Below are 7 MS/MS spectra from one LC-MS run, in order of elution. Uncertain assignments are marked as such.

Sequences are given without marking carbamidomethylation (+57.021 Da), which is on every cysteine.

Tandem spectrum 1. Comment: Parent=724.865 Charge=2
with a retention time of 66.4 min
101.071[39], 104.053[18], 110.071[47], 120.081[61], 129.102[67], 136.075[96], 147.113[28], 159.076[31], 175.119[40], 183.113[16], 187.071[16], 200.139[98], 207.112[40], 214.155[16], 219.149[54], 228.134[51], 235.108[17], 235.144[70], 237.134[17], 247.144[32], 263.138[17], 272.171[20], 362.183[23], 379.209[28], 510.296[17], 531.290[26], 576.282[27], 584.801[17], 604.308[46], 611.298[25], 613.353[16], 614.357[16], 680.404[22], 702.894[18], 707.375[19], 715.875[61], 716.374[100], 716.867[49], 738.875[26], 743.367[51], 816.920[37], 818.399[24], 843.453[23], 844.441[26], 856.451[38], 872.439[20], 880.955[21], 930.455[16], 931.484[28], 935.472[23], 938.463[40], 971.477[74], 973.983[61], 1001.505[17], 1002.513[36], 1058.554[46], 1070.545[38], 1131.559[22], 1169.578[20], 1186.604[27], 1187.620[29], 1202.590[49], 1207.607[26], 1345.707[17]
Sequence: FVAEGTETPMIPR at M+1
Certainty: 80%
Other contenders: none of these 20%
Explained peaks:
101.071[39] ?, 104.053[18] M immonium, 110.071[47] ?, 120.081[61] F immonium, 129.102[67] ?, 136.075[96] ?, 147.113[28] ?, 159.076[31] ?, 175.119[40] y1+, 183.113[16] ?, 187.071[16] ?, 200.139[98] ?, 207.112[40] ?, 214.155[16] ?, 219.149[54] a2+, 228.134[51] ?, 235.108[17] ?, 235.144[70] ?, 237.134[17] ?, 247.144[32] b2+, 263.138[17] ?, 272.171[20] y2+, 362.183[23] ?, 379.209[28] ?, 510.296[17] ?, 531.290[26] ?, 576.282[27] ?, 584.801[17] ?, 604.308[46] ?, 611.298[25] ?, 613.353[16] y5+, 614.357[16] y5+ M+1, 680.404[22] ?, 702.894[18] ?, 707.375[19] ?, 715.875[61] ?, 716.374[100] ?, 716.867[49] ?, 738.875[26] ?, 743.367[51] ?, 816.920[37] ?, 818.399[24] ?, 843.453[23] ?, 844.441[26] ?, 856.451[38] ?, 872.439[20] ?, 880.955[21] ?, 930.455[16] ?, 931.484[28] ?, 935.472[23] ?, 938.463[40] ?, 971.477[74] ?, 973.983[61] ?, 1001.505[17] y9+, 1002.513[36] y9+ M+1, 1058.554[46] ?, 1070.545[38] ?, 1131.559[22] ?, 1169.578[20] ?, 1186.604[27] ?, 1187.620[29] ?, 1202.590[49] ?, 1207.607[26] ?, 1345.707[17] ?

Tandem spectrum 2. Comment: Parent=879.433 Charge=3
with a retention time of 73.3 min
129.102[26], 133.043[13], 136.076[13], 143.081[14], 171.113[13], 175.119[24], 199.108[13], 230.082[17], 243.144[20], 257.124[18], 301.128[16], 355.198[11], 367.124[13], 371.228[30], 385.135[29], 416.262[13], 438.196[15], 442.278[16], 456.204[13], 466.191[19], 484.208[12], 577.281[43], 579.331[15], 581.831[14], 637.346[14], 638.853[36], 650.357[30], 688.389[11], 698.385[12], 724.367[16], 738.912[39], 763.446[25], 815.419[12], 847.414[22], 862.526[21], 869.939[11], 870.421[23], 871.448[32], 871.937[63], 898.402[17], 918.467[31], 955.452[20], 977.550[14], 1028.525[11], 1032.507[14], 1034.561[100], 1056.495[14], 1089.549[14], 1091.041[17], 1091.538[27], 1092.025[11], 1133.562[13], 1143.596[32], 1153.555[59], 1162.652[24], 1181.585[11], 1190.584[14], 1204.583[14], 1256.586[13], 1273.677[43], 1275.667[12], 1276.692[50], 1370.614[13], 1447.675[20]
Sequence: AANPTPEKPFVLGCPTGSSPLGM(+15.99)YK at M+1
Certainty: 70%
Other contenders: AAN(+0.98)PTPEKPFVLGCPTGSSPLGM(+15.99)YK 15%; none of these 15%
Either deamidation, or the instrument picked a heavier isotope.
Explained peaks (first sequence):
129.102[26] y1-H2O+, 133.043[13] C(cam) immonium, 136.076[13] Y immonium, 143.081[14] b2+, 171.113[13] ?, 175.119[24] ?, 199.108[13] ?, 230.082[17] ?, 243.144[20] ?, 257.124[18] b3+, 301.128[16] ?, 355.198[11] ?, 367.124[13] ?, 371.228[30] ?, 385.135[29] ?, 416.262[13] ?, 438.196[15] b5-NH3+, 442.278[16] ?, 456.204[13] ?, 466.191[19] ?, 484.208[12] ?, 577.281[43] y11++, 579.331[15] ?, 581.831[14] ?, 637.346[14] ?, 638.853[36] ?, 650.357[30] ?, 688.389[11] ?, 698.385[12] ?, 724.367[16] y6+, 738.912[39] ?, 763.446[25] ?, 815.419[12] ?, 847.414[22] ?, 862.526[21] ?, 869.939[11] ?, 870.421[23] ?, 871.448[32] ?, 871.937[63] ?, 898.402[17] ?, 918.467[31] ?, 955.452[20] y9+, 977.550[14] ?, 1028.525[11] ?, 1032.507[14] ?, 1034.561[100] ?, 1056.495[14] y10+, 1089.549[14] ?, 1091.041[17] y20++, 1091.538[27] y20++ M+1, 1092.025[11] ?, 1133.562[13] ?, 1143.596[32] ?, 1153.555[59] y11+, 1162.652[24] ?, 1181.585[11] y22-NH3++, 1190.584[14] ?, 1204.583[14] ?, 1256.586[13] ?, 1273.677[43] ?, 1275.667[12] ?, 1276.692[50] ?, 1370.614[13] y13+, 1447.675[20] ?

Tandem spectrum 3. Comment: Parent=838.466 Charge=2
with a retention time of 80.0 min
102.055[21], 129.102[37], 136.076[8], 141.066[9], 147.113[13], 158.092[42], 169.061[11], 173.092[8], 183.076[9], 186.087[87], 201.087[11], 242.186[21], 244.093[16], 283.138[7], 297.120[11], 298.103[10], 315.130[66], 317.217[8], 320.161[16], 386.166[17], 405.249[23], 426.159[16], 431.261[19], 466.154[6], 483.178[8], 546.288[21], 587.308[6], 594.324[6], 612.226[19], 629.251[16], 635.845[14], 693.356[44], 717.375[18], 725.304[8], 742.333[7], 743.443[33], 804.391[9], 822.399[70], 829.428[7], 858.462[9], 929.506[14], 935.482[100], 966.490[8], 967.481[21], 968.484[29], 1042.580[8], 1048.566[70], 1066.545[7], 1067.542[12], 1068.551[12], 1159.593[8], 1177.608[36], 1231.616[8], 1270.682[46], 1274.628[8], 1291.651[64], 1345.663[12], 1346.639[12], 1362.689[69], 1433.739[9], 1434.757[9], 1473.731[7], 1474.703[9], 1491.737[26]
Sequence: IKYPMLADPTGVLTR at M+1
Certainty: 99%
Share of listed intensity explained: 18% | Residues the ladder does not order: I1-K2, P9-R15
Explained peaks:
102.055[21] ?, 129.102[37] ?, 136.076[8] Y immonium, 141.066[9] ?, 147.113[13] ?, 158.092[42] y1-NH3+, 169.061[11] ?, 173.092[8] ?, 183.076[9] ?, 186.087[87] ?, 201.087[11] ?, 242.186[21] b2+, 244.093[16] ?, 283.138[7] ?, 297.120[11] ?, 298.103[10] ?, 315.130[66] ?, 317.217[8] ?, 320.161[16] ?, 386.166[17] ?, 405.249[23] b3+, 426.159[16] ?, 431.261[19] ?, 466.154[6] ?, 483.178[8] ?, 546.288[21] ?, 587.308[6] y11++, 594.324[6] ?, 612.226[19] ?, 629.251[16] ?, 635.845[14] y12++, 693.356[44] ?, 717.375[18] y13++, 725.304[8] ?, 742.333[7] ?, 743.443[33] y7+, 804.391[9] ?, 822.399[70] ?, 829.428[7] ?, 858.462[9] y8+, 929.506[14] y9+, 935.482[100] ?, 966.490[8] ?, 967.481[21] ?, 968.484[29] ?, 1042.580[8] y10+, 1048.566[70] ?, 1066.545[7] ?, 1067.542[12] ?, 1068.551[12] ?, 1159.593[8] ?, 1177.608[36] ?, 1231.616[8] ?, 1270.682[46] y12+, 1274.628[8] ?, 1291.651[64] ?, 1345.663[12] ?, 1346.639[12] ?, 1362.689[69] ?, 1433.739[9] y13+, 1434.757[9] ?, 1473.731[7] ?, 1474.703[9] ?, 1491.737[26] ?

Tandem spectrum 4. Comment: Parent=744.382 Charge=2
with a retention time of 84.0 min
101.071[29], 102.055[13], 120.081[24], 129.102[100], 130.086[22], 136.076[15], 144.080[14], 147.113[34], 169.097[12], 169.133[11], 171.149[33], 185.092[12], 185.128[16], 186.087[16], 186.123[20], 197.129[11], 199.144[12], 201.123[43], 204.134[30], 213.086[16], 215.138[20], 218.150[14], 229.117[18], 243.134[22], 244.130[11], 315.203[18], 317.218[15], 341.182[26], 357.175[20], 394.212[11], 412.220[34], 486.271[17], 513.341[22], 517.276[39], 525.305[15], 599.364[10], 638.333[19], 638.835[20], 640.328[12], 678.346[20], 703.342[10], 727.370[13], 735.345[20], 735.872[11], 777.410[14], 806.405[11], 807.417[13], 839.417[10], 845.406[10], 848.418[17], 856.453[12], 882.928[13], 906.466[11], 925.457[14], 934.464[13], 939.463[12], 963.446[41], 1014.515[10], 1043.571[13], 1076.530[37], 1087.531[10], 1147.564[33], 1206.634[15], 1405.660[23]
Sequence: PDKAIDLMDEAAAK
Certainty: 90%
Share of listed intensity explained: 41% | Residues the ladder does not order: P1-D2, L7-A12
Explained peaks:
101.071[29] ?, 102.055[13] E immonium, 120.081[24] ?, 129.102[100] y1-H2O+, 130.086[22] y1-NH3+, 136.076[15] ?, 144.080[14] ?, 147.113[34] y1+, 169.097[12] ?, 169.133[11] ?, 171.149[33] ?, 185.092[12] a2+, 185.128[16] ?, 186.087[16] ?, 186.123[20] ?, 197.129[11] ?, 199.144[12] ?, 201.123[43] y2-NH3+, 204.134[30] ?, 213.086[16] b2+, 215.138[20] ?, 218.150[14] y2+, 229.117[18] ?, 243.134[22] ?, 244.130[11] ?, 315.203[18] ?, 317.218[15] ?, 341.182[26] b3+, 357.175[20] ?, 394.212[11] b4-H2O+, 412.220[34] b4+, 486.271[17] ?, 513.341[22] ?, 517.276[39] ?, 525.305[15] b5+, 599.364[10] ?, 638.333[19] y12++, 638.835[20] y12++ M+1, 640.328[12] b6+, 678.346[20] ?, 703.342[10] ?, 727.370[13] ?, 735.345[20] ?, 735.872[11] ?, 777.410[14] ?, 806.405[11] ?, 807.417[13] ?, 839.417[10] ?, 845.406[10] ?, 848.418[17] y8+, 856.453[12] ?, 882.928[13] ?, 906.466[11] ?, 925.457[14] ?, 934.464[13] ?, 939.463[12] ?, 963.446[41] y9+, 1014.515[10] ?, 1043.571[13] ?, 1076.530[37] y10+, 1087.531[10] ?, 1147.564[33] y11+, 1206.634[15] ?, 1405.660[23] ?

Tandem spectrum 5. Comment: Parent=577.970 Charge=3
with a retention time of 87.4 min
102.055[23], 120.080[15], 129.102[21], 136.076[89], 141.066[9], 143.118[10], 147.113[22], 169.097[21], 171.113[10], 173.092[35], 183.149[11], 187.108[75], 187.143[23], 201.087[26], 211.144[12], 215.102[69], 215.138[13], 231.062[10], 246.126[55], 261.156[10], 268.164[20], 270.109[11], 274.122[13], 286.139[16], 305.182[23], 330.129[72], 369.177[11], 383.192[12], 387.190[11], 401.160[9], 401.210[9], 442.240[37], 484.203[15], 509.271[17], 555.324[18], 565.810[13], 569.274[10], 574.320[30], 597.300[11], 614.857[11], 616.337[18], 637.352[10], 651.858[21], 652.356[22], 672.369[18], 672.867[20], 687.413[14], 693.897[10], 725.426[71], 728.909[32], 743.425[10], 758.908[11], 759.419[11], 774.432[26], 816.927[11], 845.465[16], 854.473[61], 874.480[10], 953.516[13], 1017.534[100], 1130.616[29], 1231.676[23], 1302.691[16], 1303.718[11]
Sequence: VDDVATLYEGLIHGTK at M+1
Certainty: 99%
Share of listed intensity explained: 64% | Residues the ladder does not order: V1-D2, G10-L11, G14-T15
Explained peaks:
102.055[23] E immonium, 120.080[15] ?, 129.102[21] y1-H2O+, 136.076[89] Y immonium, 141.066[9] ?, 143.118[10] internal-VA-CO, 147.113[22] y1+, 169.097[21] ?, 171.113[10] internal-VA, 173.092[35] internal-AT, 183.149[11] ?, 187.108[75] a2+, 187.143[23] internal-TL-CO, 201.087[26] ?, 211.144[12] ?, 215.102[69] b2+, 215.138[13] internal-TL, 231.062[10] internal-DD, 246.126[55] ?, 261.156[10] ?, 268.164[20] ?, 270.109[11] ?, 274.122[13] ?, 286.139[16] internal-DVA, 305.182[23] y3+, 330.129[72] b3+, 369.177[11] ?, 383.192[12] ?, 387.190[11] internal-DVAT, 401.160[9] ?, 401.210[9] ?, 442.240[37] y4+, 484.203[15] ?, 509.271[17] y9++, 555.324[18] y5+, 565.810[13] y10++, 569.274[10] ?, 574.320[30] ?, 597.300[11] ?, 614.857[11] ?, 616.337[18] y11++, 637.352[10] ?, 651.858[21] y12++, 652.356[22] y12++ M+1, 672.369[18] ?, 672.867[20] ?, 687.413[14] ?, 693.897[10] ?, 725.426[71] y7+, 728.909[32] ?, 743.425[10] ?, 758.908[11] y14++, 759.419[11] ?, 774.432[26] ?, 816.927[11] ?, 845.465[16] ?, 854.473[61] y8+, 874.480[10] ?, 953.516[13] ?, 1017.534[100] y9+, 1130.616[29] y10+, 1231.676[23] y11+, 1302.691[16] ?, 1303.718[11] ?

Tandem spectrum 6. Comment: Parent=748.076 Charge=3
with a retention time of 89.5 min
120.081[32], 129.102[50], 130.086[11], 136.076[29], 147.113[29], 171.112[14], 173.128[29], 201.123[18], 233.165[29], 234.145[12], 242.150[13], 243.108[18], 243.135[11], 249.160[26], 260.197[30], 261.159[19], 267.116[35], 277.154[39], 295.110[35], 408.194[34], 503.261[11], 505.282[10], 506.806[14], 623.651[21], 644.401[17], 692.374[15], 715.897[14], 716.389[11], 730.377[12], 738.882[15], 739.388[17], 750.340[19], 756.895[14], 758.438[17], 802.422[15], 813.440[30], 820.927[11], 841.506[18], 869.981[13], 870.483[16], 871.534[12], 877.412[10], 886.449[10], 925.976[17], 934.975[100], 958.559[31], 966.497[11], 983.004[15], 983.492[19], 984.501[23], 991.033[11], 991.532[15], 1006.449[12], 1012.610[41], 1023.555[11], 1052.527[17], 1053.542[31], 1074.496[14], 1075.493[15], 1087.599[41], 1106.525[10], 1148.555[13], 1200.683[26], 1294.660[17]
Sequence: LFNQILEGENAPAEVKEVLK at M+1
Certainty: 90%
Share of listed intensity explained: 29% | Residues the ladder does not order: L1-F2, N3-Q4, G8-A11, P12-V18
Explained peaks:
120.081[32] F immonium, 129.102[50] y1-H2O+, 130.086[11] y1-NH3+, 136.076[29] ?, 147.113[29] y1+, 171.112[14] ?, 173.128[29] ?, 201.123[18] ?, 233.165[29] a2+, 234.145[12] ?, 242.150[13] ?, 243.108[18] ?, 243.135[11] ?, 249.160[26] ?, 260.197[30] y2+, 261.159[19] b2+, 267.116[35] ?, 277.154[39] ?, 295.110[35] ?, 408.194[34] ?, 503.261[11] b4+, 505.282[10] ?, 506.806[14] y9++, 623.651[21] ?, 644.401[17] ?, 692.374[15] y13++, 715.897[14] ?, 716.389[11] ?, 730.377[12] ?, 738.882[15] ?, 739.388[17] ?, 750.340[19] ?, 756.895[14] y14++, 758.438[17] ?, 802.422[15] ?, 813.440[30] y15++, 820.927[11] ?, 841.506[18] ?, 869.981[13] y16++, 870.483[16] y16++ M+1, 871.534[12] ?, 877.412[10] ?, 886.449[10] ?, 925.976[17] ?, 934.975[100] ?, 958.559[31] ?, 966.497[11] ?, 983.004[15] b18-NH3++, 983.492[19] ?, 984.501[23] ?, 991.033[11] y18++, 991.532[15] y18++ M+1, 1006.449[12] ?, 1012.610[41] y9+, 1023.555[11] ?, 1052.527[17] ?, 1053.542[31] ?, 1074.496[14] ?, 1075.493[15] ?, 1087.599[41] ?, 1106.525[10] ?, 1148.555[13] ?, 1200.683[26] ?, 1294.660[17] ?

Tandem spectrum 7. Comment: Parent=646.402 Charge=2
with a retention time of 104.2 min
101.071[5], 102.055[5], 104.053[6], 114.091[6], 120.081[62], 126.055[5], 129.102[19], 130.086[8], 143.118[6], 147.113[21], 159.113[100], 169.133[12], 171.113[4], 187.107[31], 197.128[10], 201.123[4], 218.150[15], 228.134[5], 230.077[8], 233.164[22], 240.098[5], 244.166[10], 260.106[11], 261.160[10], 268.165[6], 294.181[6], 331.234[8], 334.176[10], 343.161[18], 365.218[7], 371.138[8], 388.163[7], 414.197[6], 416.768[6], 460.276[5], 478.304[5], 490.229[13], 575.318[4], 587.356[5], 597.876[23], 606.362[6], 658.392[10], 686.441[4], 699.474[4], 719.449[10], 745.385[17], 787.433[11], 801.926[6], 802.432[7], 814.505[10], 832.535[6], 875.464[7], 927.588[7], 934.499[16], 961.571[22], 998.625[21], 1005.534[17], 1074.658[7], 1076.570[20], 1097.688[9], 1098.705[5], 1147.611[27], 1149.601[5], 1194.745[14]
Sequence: PPVAIQLLELAK
Certainty: 99%
Share of listed intensity explained: 32% | Residues the ladder does not order: none
Explained peaks:
101.071[5] Q immonium, 102.055[5] E immonium, 104.053[6] ?, 114.091[6] ?, 120.081[62] ?, 126.055[5] ?, 129.102[19] y1-H2O+, 130.086[8] y1-NH3+, 143.118[6] ?, 147.113[21] y1+, 159.113[100] ?, 169.133[12] ?, 171.113[4] ?, 187.107[31] ?, 197.128[10] ?, 201.123[4] y2-NH3+, 218.150[15] y2+, 228.134[5] ?, 230.077[8] ?, 233.164[22] ?, 240.098[5] ?, 244.166[10] ?, 260.106[11] ?, 261.160[10] ?, 268.165[6] internal-PVA, 294.181[6] b3+, 331.234[8] y3+, 334.176[10] ?, 343.161[18] ?, 365.218[7] b4+, 371.138[8] ?, 388.163[7] ?, 414.197[6] ?, 416.768[6] ?, 460.276[5] y4+, 478.304[5] b5+, 490.229[13] ?, 575.318[4] ?, 587.356[5] ?, 597.876[23] y11++, 606.362[6] b6+, 658.392[10] ?, 686.441[4] y6+, 699.474[4] ?, 719.449[10] b7+, 745.385[17] ?, 787.433[11] ?, 801.926[6] ?, 802.432[7] ?, 814.505[10] y7+, 832.535[6] b8+, 875.464[7] ?, 927.588[7] y8+, 934.499[16] ?, 961.571[22] b9+, 998.625[21] y9+, 1005.534[17] ?, 1074.658[7] b10+, 1076.570[20] ?, 1097.688[9] y10+, 1098.705[5] ?, 1147.611[27] ?, 1149.601[5] ?, 1194.745[14] y11+

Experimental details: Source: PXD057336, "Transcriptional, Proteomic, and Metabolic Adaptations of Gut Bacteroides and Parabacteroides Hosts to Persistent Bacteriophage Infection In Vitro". Protease: trypsin. Spectra were recorded on Orbitrap Exploris 480 using HCD fragmentation.